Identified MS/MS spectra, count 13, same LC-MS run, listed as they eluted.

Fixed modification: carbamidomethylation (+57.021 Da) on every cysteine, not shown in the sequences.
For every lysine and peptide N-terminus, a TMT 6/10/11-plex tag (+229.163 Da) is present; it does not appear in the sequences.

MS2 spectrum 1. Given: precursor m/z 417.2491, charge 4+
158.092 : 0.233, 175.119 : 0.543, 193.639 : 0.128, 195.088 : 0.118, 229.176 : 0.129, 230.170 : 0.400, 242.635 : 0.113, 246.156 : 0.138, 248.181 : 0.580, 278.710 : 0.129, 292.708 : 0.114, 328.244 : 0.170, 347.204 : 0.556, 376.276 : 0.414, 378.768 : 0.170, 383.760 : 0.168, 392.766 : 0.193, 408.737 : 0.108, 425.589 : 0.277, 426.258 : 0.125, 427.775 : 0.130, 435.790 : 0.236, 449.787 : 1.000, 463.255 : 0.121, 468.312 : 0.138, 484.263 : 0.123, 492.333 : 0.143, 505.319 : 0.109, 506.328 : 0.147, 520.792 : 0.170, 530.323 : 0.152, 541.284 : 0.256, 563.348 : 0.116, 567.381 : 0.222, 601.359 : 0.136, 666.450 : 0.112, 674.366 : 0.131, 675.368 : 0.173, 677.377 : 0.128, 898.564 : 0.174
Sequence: RVVVTNLNGHTAR, probability 99%
Peak identities:
m/z 158.092: y1-NH3
m/z 175.119: y1
m/z 193.639: b1^2+
m/z 195.088: internal GH
m/z 230.170: whole tag
m/z 242.635: y4^2+
m/z 246.156: y2
m/z 292.708: b3^2+
m/z 347.204: y3
m/z 383.760: b5-H2O^2+
m/z 392.766: b5^2+
m/z 449.787: b6^2+
m/z 468.312: b2-NH3
m/z 484.263: y4
m/z 506.328: b7^2+
m/z 541.284: y5
m/z 563.348: b8^2+
m/z 567.381: b3-NH3
m/z 666.450: b4-NH3
m/z 898.564: b6

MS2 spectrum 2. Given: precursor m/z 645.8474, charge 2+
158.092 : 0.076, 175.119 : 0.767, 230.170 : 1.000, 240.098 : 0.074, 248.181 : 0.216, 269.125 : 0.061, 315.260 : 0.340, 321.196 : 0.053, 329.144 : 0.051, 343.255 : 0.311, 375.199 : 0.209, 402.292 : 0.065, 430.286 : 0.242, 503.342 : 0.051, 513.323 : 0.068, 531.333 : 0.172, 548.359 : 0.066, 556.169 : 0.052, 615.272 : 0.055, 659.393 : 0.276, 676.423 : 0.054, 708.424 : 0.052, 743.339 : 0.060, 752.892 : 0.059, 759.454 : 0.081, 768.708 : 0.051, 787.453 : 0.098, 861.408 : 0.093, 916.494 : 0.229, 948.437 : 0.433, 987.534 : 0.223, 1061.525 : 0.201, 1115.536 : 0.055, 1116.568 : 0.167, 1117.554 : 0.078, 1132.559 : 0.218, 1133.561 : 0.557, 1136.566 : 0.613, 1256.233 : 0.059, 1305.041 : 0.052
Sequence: LSTQQEAER, probability 99%
Peak identities:
m/z 158.092: y1-NH3
m/z 175.119: y1
m/z 230.170: whole tag
m/z 315.260: a1
m/z 329.144: internal QEA
m/z 343.255: b1
m/z 375.199: y3
m/z 402.292: a2
m/z 430.286: b2
m/z 503.342: a3
m/z 513.323: b3-H2O
m/z 531.333: b3
m/z 615.272: y5-NH3
m/z 659.393: b4
m/z 743.339: y6-NH3
m/z 759.454: a5
m/z 787.453: b5
m/z 861.408: y7
m/z 916.494: b6
m/z 948.437: y8
m/z 987.534: b7
m/z 1116.568: b8

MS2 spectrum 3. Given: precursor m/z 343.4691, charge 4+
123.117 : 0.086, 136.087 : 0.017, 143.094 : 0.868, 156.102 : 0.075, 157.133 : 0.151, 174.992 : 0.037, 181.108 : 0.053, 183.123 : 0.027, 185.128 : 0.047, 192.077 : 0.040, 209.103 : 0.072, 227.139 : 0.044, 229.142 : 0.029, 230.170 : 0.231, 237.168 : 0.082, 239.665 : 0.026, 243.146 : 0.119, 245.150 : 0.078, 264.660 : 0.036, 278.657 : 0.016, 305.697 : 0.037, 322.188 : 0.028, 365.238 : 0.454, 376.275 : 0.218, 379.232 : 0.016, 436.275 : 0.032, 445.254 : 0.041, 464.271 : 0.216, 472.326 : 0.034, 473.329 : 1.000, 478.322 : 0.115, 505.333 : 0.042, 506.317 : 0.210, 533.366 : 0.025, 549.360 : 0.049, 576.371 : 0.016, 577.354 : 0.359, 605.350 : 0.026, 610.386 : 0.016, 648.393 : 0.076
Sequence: LAYIAHPK, probability 90%
Peak identities:
m/z 230.170: whole tag
m/z 237.168: y2^2+
m/z 305.697: y3^2+
m/z 322.188: internal IAH
m/z 376.275: y1
m/z 473.329: y2
m/z 549.360: a3
m/z 577.354: b3
m/z 610.386: y3

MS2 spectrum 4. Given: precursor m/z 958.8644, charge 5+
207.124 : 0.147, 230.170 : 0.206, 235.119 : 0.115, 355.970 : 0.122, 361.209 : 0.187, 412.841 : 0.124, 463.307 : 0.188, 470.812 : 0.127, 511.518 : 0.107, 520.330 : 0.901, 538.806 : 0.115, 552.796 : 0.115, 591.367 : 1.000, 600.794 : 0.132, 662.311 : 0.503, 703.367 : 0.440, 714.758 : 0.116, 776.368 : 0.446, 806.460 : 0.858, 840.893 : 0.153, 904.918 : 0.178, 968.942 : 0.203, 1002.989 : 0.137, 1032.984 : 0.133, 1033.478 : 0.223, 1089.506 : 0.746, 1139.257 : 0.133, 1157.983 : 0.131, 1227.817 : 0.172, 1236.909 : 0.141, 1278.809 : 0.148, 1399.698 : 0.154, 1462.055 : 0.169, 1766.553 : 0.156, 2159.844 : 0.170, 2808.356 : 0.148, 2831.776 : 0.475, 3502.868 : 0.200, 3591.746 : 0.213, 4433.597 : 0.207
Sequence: MQVDQEEPHVEEQQQQTPAENKAESEEM[Oxidation]ETSQAGSK, probability 90%
Peak identities:
m/z 207.124: internal PH-CO
m/z 230.170: whole tag
m/z 235.119: internal PH
m/z 361.209: b1
m/z 463.307: y2
m/z 520.330: y3
m/z 591.367: y4
m/z 662.311: b9^2+
m/z 703.367: b4
m/z 776.368: b11^2+
m/z 806.460: y6
m/z 840.893: b12^2+
m/z 904.918: b13^2+
m/z 968.942: b14^2+
m/z 1032.984: b15^2+
m/z 1033.478: b15^2+ iso1
m/z 1089.506: b7

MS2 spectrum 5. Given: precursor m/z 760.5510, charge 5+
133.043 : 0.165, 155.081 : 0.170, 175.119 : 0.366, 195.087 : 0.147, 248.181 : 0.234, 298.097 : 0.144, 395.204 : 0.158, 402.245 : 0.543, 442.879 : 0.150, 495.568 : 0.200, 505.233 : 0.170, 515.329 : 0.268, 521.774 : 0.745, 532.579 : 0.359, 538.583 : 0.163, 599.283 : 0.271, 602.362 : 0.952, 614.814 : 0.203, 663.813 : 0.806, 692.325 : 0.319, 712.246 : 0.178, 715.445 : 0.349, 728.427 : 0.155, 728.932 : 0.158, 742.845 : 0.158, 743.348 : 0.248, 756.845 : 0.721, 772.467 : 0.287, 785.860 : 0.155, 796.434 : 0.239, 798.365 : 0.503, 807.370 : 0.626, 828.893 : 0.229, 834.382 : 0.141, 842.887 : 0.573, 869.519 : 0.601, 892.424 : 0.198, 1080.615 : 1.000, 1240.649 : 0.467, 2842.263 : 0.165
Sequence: QCRPNGM[Oxidation]WDGETAVCDNGAGHCPNPGISLGAVR, probability 90%
Peak identities:
m/z 133.043: imm C(cam)
m/z 175.119: y1
m/z 402.245: y4
m/z 515.329: y5
m/z 602.362: y6
m/z 715.445: y7
m/z 772.467: y8
m/z 869.519: y9
m/z 1080.615: y11
m/z 1240.649: y12

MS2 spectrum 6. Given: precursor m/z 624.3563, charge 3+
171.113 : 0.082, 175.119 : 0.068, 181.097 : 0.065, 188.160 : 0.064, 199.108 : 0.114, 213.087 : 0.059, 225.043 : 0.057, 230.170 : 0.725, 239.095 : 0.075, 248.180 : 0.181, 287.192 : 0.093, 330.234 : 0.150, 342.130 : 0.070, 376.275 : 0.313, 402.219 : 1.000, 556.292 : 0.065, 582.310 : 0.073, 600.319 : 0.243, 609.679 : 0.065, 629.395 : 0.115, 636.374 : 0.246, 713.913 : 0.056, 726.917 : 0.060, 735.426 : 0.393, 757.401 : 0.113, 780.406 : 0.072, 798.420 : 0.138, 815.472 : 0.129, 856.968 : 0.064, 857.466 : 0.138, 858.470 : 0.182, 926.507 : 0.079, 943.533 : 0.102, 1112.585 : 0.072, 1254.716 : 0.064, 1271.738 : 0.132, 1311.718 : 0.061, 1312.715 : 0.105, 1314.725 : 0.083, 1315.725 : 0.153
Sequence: GDPTPTIQWNRK, probability 90%
Peak identities:
m/z 171.113: internal PT-CO
m/z 181.097: internal PT-H2O
m/z 199.108: internal PT
m/z 213.087: internal DP
m/z 230.170: whole tag
m/z 287.192: b1
m/z 376.275: y1
m/z 402.219: b2
m/z 582.310: b4-H2O
m/z 600.319: b4
m/z 629.395: y3-NH3
m/z 636.374: y8^2+
m/z 726.917: y10-NH3^2+
m/z 735.426: y10^2+
m/z 780.406: b6-H2O
m/z 798.420: b6
m/z 815.472: y4-NH3
m/z 943.533: y5-NH3
m/z 1254.716: y8-NH3
m/z 1271.738: y8

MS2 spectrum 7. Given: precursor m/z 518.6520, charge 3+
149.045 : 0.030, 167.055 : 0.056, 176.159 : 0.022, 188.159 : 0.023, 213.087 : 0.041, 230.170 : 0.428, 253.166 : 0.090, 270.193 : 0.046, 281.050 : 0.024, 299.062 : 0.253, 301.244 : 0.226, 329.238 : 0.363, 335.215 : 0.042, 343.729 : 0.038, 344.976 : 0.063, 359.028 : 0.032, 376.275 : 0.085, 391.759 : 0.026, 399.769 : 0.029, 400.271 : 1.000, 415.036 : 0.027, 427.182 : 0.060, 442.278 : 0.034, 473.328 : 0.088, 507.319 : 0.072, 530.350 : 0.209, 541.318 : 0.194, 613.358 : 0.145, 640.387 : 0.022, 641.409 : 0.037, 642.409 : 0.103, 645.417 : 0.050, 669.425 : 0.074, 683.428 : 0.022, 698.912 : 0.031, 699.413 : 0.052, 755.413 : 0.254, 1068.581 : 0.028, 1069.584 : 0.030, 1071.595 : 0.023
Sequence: VPDVDIRGPK, probability 99%
Peak identities:
m/z 213.087: internal PD
m/z 230.170: whole tag
m/z 270.193: internal IR
m/z 301.244: a1
m/z 329.238: b1
m/z 335.215: y4-NH3^2+
m/z 343.729: y4^2+
m/z 376.275: y1
m/z 391.759: y5-NH3^2+
m/z 400.271: y5^2+
m/z 427.182: internal PDVD
m/z 473.328: y2
m/z 507.319: y7^2+
m/z 530.350: y3
m/z 541.318: b3
m/z 613.358: y9^2+
m/z 640.387: b4
m/z 669.425: y4-NH3
m/z 755.413: b5

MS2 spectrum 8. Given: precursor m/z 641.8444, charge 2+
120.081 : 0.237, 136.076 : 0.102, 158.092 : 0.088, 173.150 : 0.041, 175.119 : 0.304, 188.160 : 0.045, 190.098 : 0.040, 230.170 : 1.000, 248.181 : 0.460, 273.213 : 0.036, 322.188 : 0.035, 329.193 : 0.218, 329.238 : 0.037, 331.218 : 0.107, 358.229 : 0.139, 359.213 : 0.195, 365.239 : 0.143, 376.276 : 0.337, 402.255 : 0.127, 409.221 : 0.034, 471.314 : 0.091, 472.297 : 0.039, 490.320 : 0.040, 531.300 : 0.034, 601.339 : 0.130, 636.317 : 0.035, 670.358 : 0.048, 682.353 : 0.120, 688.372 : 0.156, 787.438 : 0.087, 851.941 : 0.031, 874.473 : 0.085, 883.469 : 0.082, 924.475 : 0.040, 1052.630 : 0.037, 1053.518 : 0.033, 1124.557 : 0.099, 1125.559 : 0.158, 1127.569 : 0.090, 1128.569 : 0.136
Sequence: ELESVSSFR, probability 99%
Peak identities:
m/z 120.081: imm F
m/z 158.092: y1-NH3
m/z 175.119: y1
m/z 230.170: whole tag
m/z 322.188: y2
m/z 331.218: a1
m/z 359.213: b1
m/z 409.221: y3
m/z 472.297: b2
m/z 601.339: b3
m/z 670.358: b4-H2O
m/z 682.353: y6
m/z 688.372: b4
m/z 787.438: b5
m/z 874.473: b6
m/z 924.475: y8

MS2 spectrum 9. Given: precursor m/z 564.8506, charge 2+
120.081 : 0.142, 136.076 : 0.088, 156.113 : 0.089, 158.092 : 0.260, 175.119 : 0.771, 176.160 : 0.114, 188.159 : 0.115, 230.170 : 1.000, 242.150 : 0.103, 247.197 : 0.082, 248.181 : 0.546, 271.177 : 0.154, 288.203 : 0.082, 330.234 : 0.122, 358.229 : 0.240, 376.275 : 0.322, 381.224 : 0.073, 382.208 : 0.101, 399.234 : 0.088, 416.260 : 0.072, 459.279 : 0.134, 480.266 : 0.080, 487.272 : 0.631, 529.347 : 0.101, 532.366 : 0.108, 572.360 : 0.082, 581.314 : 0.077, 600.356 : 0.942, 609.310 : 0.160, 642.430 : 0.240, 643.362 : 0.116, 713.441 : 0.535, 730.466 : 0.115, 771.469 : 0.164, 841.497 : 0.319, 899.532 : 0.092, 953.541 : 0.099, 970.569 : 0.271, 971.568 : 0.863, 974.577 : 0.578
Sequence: QELLQLR, probability 99%
Peak identities:
m/z 158.092: y1-NH3
m/z 175.119: y1
m/z 230.170: whole tag
m/z 242.150: internal LQ
m/z 271.177: y2-NH3
m/z 288.203: y2
m/z 330.234: a1
m/z 358.229: b1
m/z 399.234: y3-NH3
m/z 416.260: y3
m/z 459.279: a2
m/z 487.272: b2
m/z 529.347: y4
m/z 572.360: a3
m/z 600.356: b3
m/z 642.430: y5
m/z 713.441: b4
m/z 771.469: y6
m/z 841.497: b5

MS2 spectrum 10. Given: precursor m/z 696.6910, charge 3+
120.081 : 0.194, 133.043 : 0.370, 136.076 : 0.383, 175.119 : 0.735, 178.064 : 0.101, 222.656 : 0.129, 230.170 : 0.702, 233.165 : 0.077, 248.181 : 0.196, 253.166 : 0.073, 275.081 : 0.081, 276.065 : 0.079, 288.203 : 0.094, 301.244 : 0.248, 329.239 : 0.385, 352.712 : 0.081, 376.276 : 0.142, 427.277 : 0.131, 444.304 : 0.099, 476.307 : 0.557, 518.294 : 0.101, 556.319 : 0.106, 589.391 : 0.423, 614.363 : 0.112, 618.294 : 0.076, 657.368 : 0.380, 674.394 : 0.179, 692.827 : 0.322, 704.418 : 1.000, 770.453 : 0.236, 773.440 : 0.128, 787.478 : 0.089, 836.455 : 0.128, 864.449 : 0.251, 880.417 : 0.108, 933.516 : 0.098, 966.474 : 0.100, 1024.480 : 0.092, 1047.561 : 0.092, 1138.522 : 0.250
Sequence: VFLDCCNYITELRR, probability 99%
Peak identities:
m/z 120.081: imm F
m/z 133.043: imm C(cam)
m/z 136.076: imm Y
m/z 175.119: y1
m/z 222.656: y3^2+
m/z 230.170: whole tag
m/z 275.081: internal CN
m/z 276.065: internal DC
m/z 301.244: a1
m/z 329.239: b1
m/z 427.277: y3-NH3
m/z 444.304: y3
m/z 476.307: b2
m/z 556.319: y4-NH3
m/z 589.391: b3
m/z 657.368: y5-NH3
m/z 674.394: y5
m/z 692.827: y10^2+
m/z 704.418: b4
m/z 770.453: y6-NH3
m/z 787.478: y6
m/z 836.455: a5
m/z 864.449: b5
m/z 880.417: y13^2+
m/z 933.516: y7-NH3
m/z 1024.480: b6
m/z 1047.561: y8-NH3
m/z 1138.522: b7

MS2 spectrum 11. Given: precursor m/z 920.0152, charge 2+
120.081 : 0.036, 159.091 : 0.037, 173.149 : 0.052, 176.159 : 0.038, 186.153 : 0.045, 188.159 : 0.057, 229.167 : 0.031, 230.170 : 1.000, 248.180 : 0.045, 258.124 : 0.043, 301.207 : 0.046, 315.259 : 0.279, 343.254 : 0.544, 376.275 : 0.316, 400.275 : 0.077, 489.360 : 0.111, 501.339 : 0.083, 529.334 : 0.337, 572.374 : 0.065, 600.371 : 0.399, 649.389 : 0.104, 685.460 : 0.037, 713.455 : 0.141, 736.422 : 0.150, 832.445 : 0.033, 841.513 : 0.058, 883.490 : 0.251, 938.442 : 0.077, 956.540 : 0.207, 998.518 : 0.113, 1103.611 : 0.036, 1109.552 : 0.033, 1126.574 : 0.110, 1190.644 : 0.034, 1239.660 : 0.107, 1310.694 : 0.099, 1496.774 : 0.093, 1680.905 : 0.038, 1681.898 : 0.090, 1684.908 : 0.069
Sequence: LWALQDFSCLK, probability 99%
Peak identities:
m/z 120.081: imm F
m/z 159.091: imm W
m/z 230.170: whole tag
m/z 258.124: internal WA
m/z 315.259: a1
m/z 343.254: b1
m/z 376.275: y1
m/z 489.360: y2
m/z 501.339: a2
m/z 529.334: b2
m/z 572.374: a3
m/z 600.371: b3
m/z 649.389: y3
m/z 685.460: a4
m/z 713.455: b4
m/z 736.422: y4
m/z 841.513: b5
m/z 883.490: y5
m/z 956.540: b6
m/z 998.518: y6
m/z 1103.611: b7
m/z 1109.552: y7-NH3
m/z 1126.574: y7
m/z 1190.644: b8
m/z 1239.660: y8
m/z 1310.694: y9
m/z 1496.774: y10

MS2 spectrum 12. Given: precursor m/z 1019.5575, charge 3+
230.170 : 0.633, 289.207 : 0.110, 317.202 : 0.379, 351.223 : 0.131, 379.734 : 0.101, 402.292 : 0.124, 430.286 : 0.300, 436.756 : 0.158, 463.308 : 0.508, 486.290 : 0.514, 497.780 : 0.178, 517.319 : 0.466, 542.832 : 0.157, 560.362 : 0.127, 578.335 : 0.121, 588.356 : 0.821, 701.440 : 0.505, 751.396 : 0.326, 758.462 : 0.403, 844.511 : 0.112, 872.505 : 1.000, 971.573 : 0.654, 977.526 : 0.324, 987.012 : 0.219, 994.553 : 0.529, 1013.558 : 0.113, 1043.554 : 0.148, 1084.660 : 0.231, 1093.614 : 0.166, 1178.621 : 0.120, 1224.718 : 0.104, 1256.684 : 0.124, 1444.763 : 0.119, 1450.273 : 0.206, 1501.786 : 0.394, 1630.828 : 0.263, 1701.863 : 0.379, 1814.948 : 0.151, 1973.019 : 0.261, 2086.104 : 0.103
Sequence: SLSALGNVISALAEGSTYVPYRDSK, probability 99%
Peak identities:
m/z 230.170: whole tag
m/z 289.207: a1
m/z 317.202: b1
m/z 402.292: a2
m/z 430.286: b2
m/z 463.308: y2
m/z 497.780: y6^2+
m/z 517.319: b3
m/z 560.362: a4
m/z 578.335: y3
m/z 588.356: b4
m/z 701.440: b5
m/z 751.396: y11^2+
m/z 758.462: b6
m/z 844.511: a7
m/z 872.505: b7
m/z 971.573: b8
m/z 977.526: y6-NH3
m/z 987.012: y16^2+
m/z 994.553: y6
m/z 1013.558: parent-H2O^3+
m/z 1043.554: y17^2+
m/z 1084.660: b9
m/z 1093.614: y7
m/z 1178.621: y20^2+
m/z 1224.718: b11-H2O
m/z 1256.684: y8
m/z 1444.763: y10
m/z 1501.786: y11
m/z 1630.828: y12
m/z 1701.863: y13
m/z 1814.948: y14
m/z 1973.019: y16
m/z 2086.104: y17

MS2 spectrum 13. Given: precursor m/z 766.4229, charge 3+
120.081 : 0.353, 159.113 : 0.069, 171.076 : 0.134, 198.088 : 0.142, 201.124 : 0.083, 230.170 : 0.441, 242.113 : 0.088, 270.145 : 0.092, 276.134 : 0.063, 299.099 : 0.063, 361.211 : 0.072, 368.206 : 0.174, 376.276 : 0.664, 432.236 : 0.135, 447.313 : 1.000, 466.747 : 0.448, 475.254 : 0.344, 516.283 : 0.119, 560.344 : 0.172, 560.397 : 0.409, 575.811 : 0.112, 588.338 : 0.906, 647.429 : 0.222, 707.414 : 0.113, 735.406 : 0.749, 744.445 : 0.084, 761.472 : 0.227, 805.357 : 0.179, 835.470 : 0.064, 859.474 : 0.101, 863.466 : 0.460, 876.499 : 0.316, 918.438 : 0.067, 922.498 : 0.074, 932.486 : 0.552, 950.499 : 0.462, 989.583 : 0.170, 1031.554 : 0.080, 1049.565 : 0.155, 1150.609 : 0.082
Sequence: MNLFQSVTSALDNSLAK, probability 99%
Peak identities:
m/z 120.081: imm F
m/z 201.124: internal VT
m/z 230.170: whole tag
m/z 276.134: internal FQ
m/z 361.211: b1
m/z 376.276: y1
m/z 447.313: y2
m/z 475.254: b2
m/z 560.344: a3
m/z 560.397: y3
m/z 588.338: b3
m/z 647.429: y4
m/z 707.414: a4
m/z 735.406: b4
m/z 744.445: y5-NH3
m/z 761.472: y5
m/z 835.470: a5
m/z 859.474: y6-NH3
m/z 863.466: b5
m/z 876.499: y6
m/z 922.498: a6
m/z 932.486: b6-H2O
m/z 950.499: b6
m/z 989.583: y7
m/z 1031.554: b7-H2O
m/z 1049.565: b7
m/z 1150.609: b8

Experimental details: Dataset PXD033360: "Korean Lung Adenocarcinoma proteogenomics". The sample under study is from Homo sapiens. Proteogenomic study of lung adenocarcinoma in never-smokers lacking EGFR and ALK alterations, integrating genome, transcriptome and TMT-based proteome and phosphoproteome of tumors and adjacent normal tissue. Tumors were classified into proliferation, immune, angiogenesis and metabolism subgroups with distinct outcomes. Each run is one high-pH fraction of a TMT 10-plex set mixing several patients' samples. Conditions of this sample: material: lung tissue; clinical group: never-smoker lung adenocarcinoma without EGFR or ALK alteration; extract: tryptic peptides, high-pH reversed-phase fraction, global proteome; fraction: 3. The proteins underwent trypsin digestion. Spectra were recorded on Q Exactive using HCD fragmentation.